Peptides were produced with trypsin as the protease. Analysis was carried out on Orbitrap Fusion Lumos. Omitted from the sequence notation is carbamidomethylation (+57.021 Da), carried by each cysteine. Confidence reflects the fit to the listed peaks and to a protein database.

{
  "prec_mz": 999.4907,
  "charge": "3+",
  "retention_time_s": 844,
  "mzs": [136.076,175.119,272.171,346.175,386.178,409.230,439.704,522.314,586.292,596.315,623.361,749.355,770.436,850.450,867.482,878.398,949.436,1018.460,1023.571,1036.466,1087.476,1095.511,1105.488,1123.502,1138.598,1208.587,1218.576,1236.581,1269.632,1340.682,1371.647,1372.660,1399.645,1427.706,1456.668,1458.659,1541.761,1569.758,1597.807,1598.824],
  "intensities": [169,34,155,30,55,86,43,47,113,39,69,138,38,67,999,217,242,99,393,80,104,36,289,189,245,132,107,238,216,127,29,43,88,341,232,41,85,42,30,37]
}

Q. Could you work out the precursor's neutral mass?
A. 2995.450 Da, calculated as (m/z − 1.00728) × 3.

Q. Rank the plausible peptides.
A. RNDSIYEASSLYGISAMDGVPFTLHPR (confident)

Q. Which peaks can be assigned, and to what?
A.
- 867.48: y7
- 1023.57: y9
- 1427.71: y13
- 1105.49: b10-H2O
- 1138.60: y10
- 949.44: b8
- 1236.58: b11
- 1456.67: b13
- 878.40: b7
- 1269.63: y11
- 1123.50: b10
- 136.08: immonium Y
- 272.17: y2
- 749.36: b6
- 1208.59: a11
- 1340.68: y12
- 586.29: b5
- 1218.58: b11-H2O
- 1018.46: b9-H2O
- 1399.65: b12
- 409.23: y3
- 1541.76: a14
- 1036.47: b9
- 623.36: y5
- 850.45: y7-NH3
- 386.18: b3
- 522.31: y4
- 439.70: b7^2
- 1372.66: a12 isotope
- 1569.76: b14
- 596.32: internal PFTLH
- 770.44: y6
- 1598.82: y15 isotope
- 1095.51: a10
- 175.12: y1
- 346.18: internal PFT
- 1597.81: y15
- 1371.65: a12